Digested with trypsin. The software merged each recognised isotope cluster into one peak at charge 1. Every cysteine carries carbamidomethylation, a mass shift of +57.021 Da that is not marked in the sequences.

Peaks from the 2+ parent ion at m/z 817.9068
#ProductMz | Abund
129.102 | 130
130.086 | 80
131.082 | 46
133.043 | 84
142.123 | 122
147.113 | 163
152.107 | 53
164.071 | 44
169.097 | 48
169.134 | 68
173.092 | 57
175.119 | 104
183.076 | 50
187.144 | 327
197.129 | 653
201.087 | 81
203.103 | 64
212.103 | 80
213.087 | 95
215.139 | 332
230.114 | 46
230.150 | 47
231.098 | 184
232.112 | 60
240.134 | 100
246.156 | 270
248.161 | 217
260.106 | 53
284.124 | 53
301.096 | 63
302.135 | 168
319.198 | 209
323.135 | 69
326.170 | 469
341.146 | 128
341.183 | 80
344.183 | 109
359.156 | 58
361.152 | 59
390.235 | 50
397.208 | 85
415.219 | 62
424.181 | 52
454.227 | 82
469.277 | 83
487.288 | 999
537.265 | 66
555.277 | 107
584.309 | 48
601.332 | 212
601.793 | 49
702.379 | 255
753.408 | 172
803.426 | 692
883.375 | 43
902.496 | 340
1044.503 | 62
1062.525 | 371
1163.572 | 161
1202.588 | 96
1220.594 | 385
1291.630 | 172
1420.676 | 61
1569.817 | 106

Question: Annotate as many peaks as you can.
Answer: 129.102 = y_1-H2O, 130.086 = y_1-NH3, 133.043 = Imm-C(cam), 147.113 = y_1, 169.097 = int. PA, 173.092 = int. AT, 183.076 = int. EA-H2O, 187.144 = a_2, 197.129 = b_2-H2O, 201.087 = int. EA, 203.103 = int. TT, 212.103 = int. NP, 213.087 = int. TE-H2O, 215.139 = b_2, 230.114 = int. AGT, 230.150 = y_2-H2O, 231.098 = int. TE, 232.112 = int. CV-CO, 240.134 = int. PAA, 248.161 = y_2, 260.106 = int. CV, 284.124 = int. TEA-H2O, 302.135 = int. TEA, 319.198 = y_3, 326.170 = b_3-H2O, 341.183 = int. PAAT, 344.183 = b_3, 359.156 = int. TEAG, 361.152 = int. TCV, 390.235 = y_4, 397.208 = b_4-H2O, 415.219 = b_4, 454.227 = b_5-H2O, 469.277 = y_5-H2O, 487.288 = y_5, 555.277 = b_6-H2O, 584.309 = y_6-NH3, 601.332 = y_6, 601.793 = y_12-H2O²⁺, 702.379 = y_7, 803.426 = y_8, 902.496 = y_9, 1062.525 = y_10, 1163.572 = y_11, 1202.588 = y_12-H2O, 1220.594 = y_12, 1291.630 = y_13, 1420.676 = y_14

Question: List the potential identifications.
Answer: LTEAGTCVTTNPAATK
Estimated confidence: very high, 99%
Other contenders: none in contention

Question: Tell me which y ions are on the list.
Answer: y1, y2, y3, y4, y5, y6, y7, y8, y9, y10, y11, y12, y13 and y14.

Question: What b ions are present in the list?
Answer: b2, b3 and b4.